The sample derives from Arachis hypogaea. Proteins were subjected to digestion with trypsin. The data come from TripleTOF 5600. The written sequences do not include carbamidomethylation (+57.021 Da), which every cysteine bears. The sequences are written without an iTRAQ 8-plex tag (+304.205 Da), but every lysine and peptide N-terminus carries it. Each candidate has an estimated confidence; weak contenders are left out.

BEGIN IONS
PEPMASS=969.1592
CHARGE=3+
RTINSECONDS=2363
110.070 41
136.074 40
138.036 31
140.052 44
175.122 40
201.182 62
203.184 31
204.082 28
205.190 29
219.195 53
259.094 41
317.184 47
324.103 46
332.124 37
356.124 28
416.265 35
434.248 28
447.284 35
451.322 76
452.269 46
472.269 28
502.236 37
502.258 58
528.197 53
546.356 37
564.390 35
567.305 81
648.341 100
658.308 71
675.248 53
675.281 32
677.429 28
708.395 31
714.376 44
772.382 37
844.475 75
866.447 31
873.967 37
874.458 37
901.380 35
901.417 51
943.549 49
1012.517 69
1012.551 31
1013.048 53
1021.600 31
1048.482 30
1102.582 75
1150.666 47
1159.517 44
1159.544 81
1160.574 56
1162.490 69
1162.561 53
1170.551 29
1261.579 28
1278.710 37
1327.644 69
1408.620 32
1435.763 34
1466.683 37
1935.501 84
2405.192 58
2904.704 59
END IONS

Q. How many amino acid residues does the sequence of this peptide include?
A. Number of residues: 19.

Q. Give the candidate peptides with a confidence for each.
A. FDFSWGDPAYHQETLENLK (0.99)

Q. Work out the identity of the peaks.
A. immonium H = 110.070; immonium Y = 136.074; y1 = 451.322; y5-NH3++ = 452.269; b2 = 567.305; y9++ = 708.395; b3 = 714.376; y12++ = 873.967; y6 = 1021.600; y7 = 1150.666; b7 = 1159.544; y8 = 1278.710; b9 = 1327.644

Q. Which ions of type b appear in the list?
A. b2, b3, b7 and b9.

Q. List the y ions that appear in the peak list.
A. y1, y6, y7, y8, y9 and y12.

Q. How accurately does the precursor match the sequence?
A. The m/z should be 969.1587 in theory, so the error is +0.5 ppm.

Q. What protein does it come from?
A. Pyruvate kinase (Ahy_A02g005572, A0A445E7K7), residues 59 to 77.